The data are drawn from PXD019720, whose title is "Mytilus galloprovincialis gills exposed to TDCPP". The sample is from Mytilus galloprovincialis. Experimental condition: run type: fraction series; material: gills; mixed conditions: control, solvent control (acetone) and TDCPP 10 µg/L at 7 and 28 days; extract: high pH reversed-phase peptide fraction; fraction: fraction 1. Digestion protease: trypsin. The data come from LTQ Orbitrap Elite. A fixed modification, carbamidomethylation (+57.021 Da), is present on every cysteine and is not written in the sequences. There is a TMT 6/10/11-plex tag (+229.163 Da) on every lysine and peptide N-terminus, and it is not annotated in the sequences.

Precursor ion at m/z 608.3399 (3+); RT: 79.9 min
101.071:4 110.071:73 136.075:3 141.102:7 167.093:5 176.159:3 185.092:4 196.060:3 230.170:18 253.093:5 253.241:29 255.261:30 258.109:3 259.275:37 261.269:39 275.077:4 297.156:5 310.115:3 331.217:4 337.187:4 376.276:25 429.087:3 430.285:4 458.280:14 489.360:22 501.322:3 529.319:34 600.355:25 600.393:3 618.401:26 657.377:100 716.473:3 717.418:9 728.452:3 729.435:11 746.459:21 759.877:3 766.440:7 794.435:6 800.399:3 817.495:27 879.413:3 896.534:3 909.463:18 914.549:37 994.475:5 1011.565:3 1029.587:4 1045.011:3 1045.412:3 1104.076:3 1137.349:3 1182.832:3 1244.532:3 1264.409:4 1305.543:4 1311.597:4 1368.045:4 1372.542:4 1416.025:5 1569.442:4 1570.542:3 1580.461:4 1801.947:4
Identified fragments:
mz,ion
376.276,y1
489.360,y2
618.401,y3
746.459,y4
817.495,y5
914.549,y6
458.280,b2
529.319,b3
600.355,b4
657.377,b5
794.435,b6
909.463,b7
600.393,y3-H2O
728.452,y4-H2O
729.435,y4-NH3
896.534,y6-H2O
1011.565,y7-H2O
331.217,a1
430.285,a2
501.322,a3
766.440,a6
253.093,internal HD
258.109,internal QE
297.156,internal PAQ
310.115,internal GHD
101.071,imm. Q
110.071,imm. H
230.170,cleaved tag
Candidate peptides:
  EVAAGHDPAQELK 99%
Monoisotopic mass: 1821.9991 Da | Share of listed intensity explained: 66% | Bond coverage: 11 of 12 | Source protein: Ig-like domain-containing protein (MGAL_10B015536, A0A8B6GLX4) | Location: 499-511 | Taxon: Mytilus galloprovincialis | Measured neutral mass: 1821.998 Da | Order not fixed by the main ion series: E1-V2